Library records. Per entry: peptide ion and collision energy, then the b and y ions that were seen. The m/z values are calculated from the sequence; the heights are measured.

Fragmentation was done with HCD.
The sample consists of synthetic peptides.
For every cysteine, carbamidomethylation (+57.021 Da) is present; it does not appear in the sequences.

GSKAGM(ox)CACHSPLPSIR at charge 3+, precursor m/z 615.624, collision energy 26
145.061, 1 "b2"
175.119, 8 "y1"
273.156, 9 "b3"
341.716, 4 "y6^2"
344.193, 15 "b4"
385.232, 2 "y7^2"
401.214, 2 "b5"
453.761, 9 "y8^2"
472.288, 21 "y4"
533.777, 6 "y9^2"
538.707, 26 "b10^2"
582.223, 82 "b11^2"
585.372, 2 "y5"
649.311, 6 "y11^2"
682.425, 100 "y6"
687.292, 10 "b13^2"
751.339, 42 "y13^2"
769.457, 34 "y7"
779.317, 5 "b8"
786.858, 78 "y14^2"
835.876, 5 "b16^2"
850.905, 3 "y15^2"
906.516, 7 "y8"
939.348, 5 "b9"

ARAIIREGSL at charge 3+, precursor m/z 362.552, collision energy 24
132.102, 9 "y1"
219.134, 2 "y2"
299.183, 1 "b3"
341.230, 5 "b6^2"
405.751, 1 "b7^2"
412.267, 5 "b4"
434.262, 13 "b8^2"
477.778, 100 "b9^2"
561.299, 3 "y5"
674.383, 2 "y6"

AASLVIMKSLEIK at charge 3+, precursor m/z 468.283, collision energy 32
143.081, 100 "b2"
147.113, 66 "y1"
230.114, 14 "b3"
260.197, 79 "y2"
343.198, 2 "b4"
359.229, 5 "y6^2"
389.239, 15 "y3"
424.749, 18 "y7^2"
442.266, 4 "b5"
481.291, 44 "y8^2"
502.324, 12 "y4"
530.825, 66 "y9^2"
587.367, 20 "y10^2"
589.356, 48 "y5"
630.883, 60 "y11^2"
666.402, 21 "y12^2"
717.451, 60 "y6"
848.491, 100 "y7"
961.575, 81 "y8"
1060.643, 31 "y9"
1173.728, 1 "y10"

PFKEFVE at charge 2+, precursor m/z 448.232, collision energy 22
148.060, 90 "y1"
245.128, 15 "b2"
247.129, 20 "y2"
325.171, 3 "b5^2"
373.223, 12 "b3"
374.705, 100 "b6^2"
394.197, 2 "y3"
502.266, 12 "b4"
523.240, 4 "y4"
649.334, 25 "b5"
651.335, 57 "y5"
748.403, 78 "b6"
798.403, 74 "y6"

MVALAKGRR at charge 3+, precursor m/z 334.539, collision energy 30
175.119, 23 "y1"
231.116, 6 "b2"
258.672, 5 "y4^2"
294.190, 16 "y5^2"
350.732, 21 "y6^2"
386.251, 100 "y7^2"
388.242, 6 "y3"
414.250, 2 "b8^2"
435.785, 48 "y8^2"
516.336, 4 "y4"
587.374, 8 "y5"
700.458, 2 "y6"

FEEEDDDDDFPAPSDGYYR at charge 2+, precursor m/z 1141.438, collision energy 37
175.119, 22 "y1"
277.118, 38 "b2"
338.182, 8 "y2"
406.161, 11 "b3"
501.246, 3 "y3"
535.203, 2 "b4"
558.267, 100 "y4"
650.230, 2 "b5"
673.294, 7 "y5"
760.326, 6 "y6"
857.379, 66 "y7"
928.416, 14 "y8"
1025.469, 89 "y9"
1172.537, 26 "y10"
1287.564, 6 "y11"
1402.591, 3 "y12"
1517.618, 2 "y13"
1632.645, 2 "y14"
1747.672, 2 "y15"

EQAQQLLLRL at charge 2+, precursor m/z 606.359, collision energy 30
132.102, 21 "y1"
258.108, 31 "b2"
288.203, 57 "y2"
329.146, 9 "b3"
401.287, 56 "y3"
442.290, 4 "y7^2"
457.204, 5 "b4"
514.371, 77 "y4"
627.455, 73 "y5"
755.514, 91 "y6"
883.572, 52 "y7"
954.609, 100 "y8"

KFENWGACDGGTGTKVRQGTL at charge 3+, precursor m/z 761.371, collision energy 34
132.102, 21 "y1"
233.150, 21 "y2"
276.171, 50 "b2"
381.682, 8 "b6^2"
401.251, 17 "y7^2"
405.213, 63 "b3"
418.230, 8 "y4"
451.775, 12 "y8^2"
480.285, 29 "y9^2"
519.256, 17 "b4"
530.809, 25 "y10^2"
559.320, 12 "y11^2"
574.331, 96 "y5"
587.831, 79 "y12^2"
645.344, 17 "y13^2"
673.399, 100 "y6"
705.336, 21 "b5"
725.359, 33 "y14^2"
760.878, 21 "y15^2"
762.357, 38 "b6"
789.389, 75 "y16^2"
801.494, 58 "y7"
833.394, 29 "b7"
882.428, 33 "y17^2"
902.542, 33 "y8"
939.450, 17 "y18^2"
959.563, 75 "y9"
993.425, 4 "b8"
1003.971, 17 "y19^2"
1060.611, 21 "y10"
1077.505, 17 "y20^2"
1108.452, 12 "b9"
1117.632, 17 "y11"
1174.654, 42 "y12"
1289.681, 12 "y13"

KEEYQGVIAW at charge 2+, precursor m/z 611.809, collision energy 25
205.097, 100 "y1"
276.134, 92 "y2"
368.169, 4 "b6^2"
387.187, 3 "b3"
389.218, 12 "y3"
417.703, 18 "b7^2"
474.245, 14 "b8^2"
509.764, 7 "b9^2"
545.308, 2 "y5"
550.251, 3 "b4"
673.367, 1 "y6"
678.309, 8 "b5"
735.331, 11 "b6"
834.399, 62 "b7"
836.430, 1 "y7"
947.483, 84 "b8"
1018.520, 75 "b9"

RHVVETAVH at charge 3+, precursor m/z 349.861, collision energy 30
147.587, 12 "b2^2"
156.077, 100 "y1"
197.121, 10 "b3^2"
214.119, 1 "y4^2"
246.656, 4 "b4^2"
255.145, 19 "y2"
294.167, 71 "b2"
311.177, 5 "b5^2"
326.182, 9 "y3"
361.701, 3 "b6^2"
393.236, 54 "b3"
427.230, 11 "y4"
492.304, 8 "b4"
556.273, 10 "y5"
621.347, 4 "b5"
655.341, 3 "y6"
722.394, 3 "b6"
793.432, 4 "b7"

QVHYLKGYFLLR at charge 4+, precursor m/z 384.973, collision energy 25
144.605, 1 "y2^2"
175.119, 25 "y1"
201.147, 3 "y3^2"
274.681, 2 "y4^2"
288.203, 100 "y2"
365.193, 3 "b3"
384.724, 2 "y6^2"
385.221, 13 "b6^2"
401.287, 54 "y3"
437.252, 12 "y10^3"
448.771, 7 "y7^2"
470.275, 3 "y11^3"
495.264, 1 "b8^2"
505.313, 5 "y8^2"
548.355, 19 "y4"
568.798, 2 "b9^2"
586.845, 9 "y9^2"
641.341, 4 "b5"
655.374, 2 "y10^2"
711.419, 4 "y5"
768.440, 15 "y6"
769.436, 6 "b6"
896.535, 3 "y7"

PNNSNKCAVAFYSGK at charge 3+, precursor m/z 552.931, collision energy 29
147.113, 9 "y1"
204.134, 14 "y2"
212.103, 26 "b2"
291.166, 28 "y3"
301.153, 1 "y5^2"
326.146, 9 "b3"
328.162, 2 "b6^2"
336.671, 5 "y6^2"
386.205, 1 "y7^2"
408.177, 14 "b7^2"
413.178, 6 "b4"
443.695, 22 "b8^2"
454.230, 30 "y4"
493.230, 9 "b9^2"
501.739, 5 "y9^2"
527.221, 10 "b5"
528.748, 5 "b10^2"
565.787, 6 "y10^2"
601.298, 43 "y5"
622.808, 4 "y11^2"
655.316, 14 "b6"
666.324, 12 "y12^2"
672.335, 100 "y6"
723.346, 32 "y13^2"
771.404, 43 "y7"
780.367, 54 "y14^2"
815.346, 2 "b7"
842.441, 32 "y8"
886.384, 8 "b8"
985.452, 4 "b9"
1002.471, 20 "y9"
1056.489, 1 "b10"
1130.566, 1 "y10"
1244.609, 2 "y11"